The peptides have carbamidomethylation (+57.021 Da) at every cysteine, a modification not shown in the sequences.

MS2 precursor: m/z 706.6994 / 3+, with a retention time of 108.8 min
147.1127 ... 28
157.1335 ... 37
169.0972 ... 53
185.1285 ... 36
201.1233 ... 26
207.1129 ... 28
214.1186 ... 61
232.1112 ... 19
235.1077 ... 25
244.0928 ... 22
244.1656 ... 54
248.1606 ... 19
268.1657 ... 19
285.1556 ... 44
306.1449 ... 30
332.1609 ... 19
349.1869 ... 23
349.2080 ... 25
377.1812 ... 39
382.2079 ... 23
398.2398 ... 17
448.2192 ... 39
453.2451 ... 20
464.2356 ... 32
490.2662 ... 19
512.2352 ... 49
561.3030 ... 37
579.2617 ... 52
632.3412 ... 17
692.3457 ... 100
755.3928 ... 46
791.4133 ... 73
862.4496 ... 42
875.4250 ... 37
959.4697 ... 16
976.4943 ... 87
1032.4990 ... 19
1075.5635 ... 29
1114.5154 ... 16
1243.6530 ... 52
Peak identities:
| m/z | ion |
|---|---|
| 147.1127 | y1 +K |
| 248.1606 | y2 +T |
| 349.2080 | y3 +T |
| 464.2356 | y4 +D |
| 579.2617 | y5 +D |
| 692.3457 | y6 +I |
| 791.4133 | y7 +V |
| 862.4496 | y8 +A |
| 976.4943 | y9 +N |
| 1075.5635 | y10 +V |
| 1243.6530 | y12 +PA |
| 214.1186 | b3 +AAA |
| 377.1812 | b4 +Y |
| 448.2192 | b5 +A |
| 561.3030 | b6 +L |
| 632.3412 | b7 +A |
| 875.4250 | b9 +DQ |
| 959.4697 | y9-NH3 |
| 349.1869 | a4 |
| 157.1335 | internal-AL-CO |
| 169.0972 | internal-PA |
| 185.1285 | internal-AL |
| 207.1129 | internal-AY-CO |
| 235.1077 | internal-AY |
| 244.0928 | internal-DQ |
| 268.1657 | internal-PAV |
| 285.1556 | internal-AVN |
| 306.1449 | internal-AAY |
| 382.2079 | internal-PAVN |
| 398.2398 | internal-NAVI |
| 453.2451 | internal-PAVNA |
Candidates, best first:
  AAAYALADQPAVNAVIDDTTK (confidence 90%)
Mods: none
Elemental formula: C92H148N24O33
Theoretical neutral mass: 2117.0641 Da
Precursor mass error: +5.8 ppm
Share of listed intensity explained: 81%
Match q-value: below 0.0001
Protein match: Dihydrolipoyllysine-residue succinyltransferase component of 2-oxoglutarate dehydrogenase complex, mitochondrial (dlst, A0A8C4EJH4)
Protein positions: 294-314
Taxon: Dicentrarchus labrax

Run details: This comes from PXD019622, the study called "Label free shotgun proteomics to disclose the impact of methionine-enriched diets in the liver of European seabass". Species of origin: Dicentrarchus labrax. Sample details: material: liver; time: 85 days of feeding. Proteolysis was carried out with trypsin. Run on Q Exactive.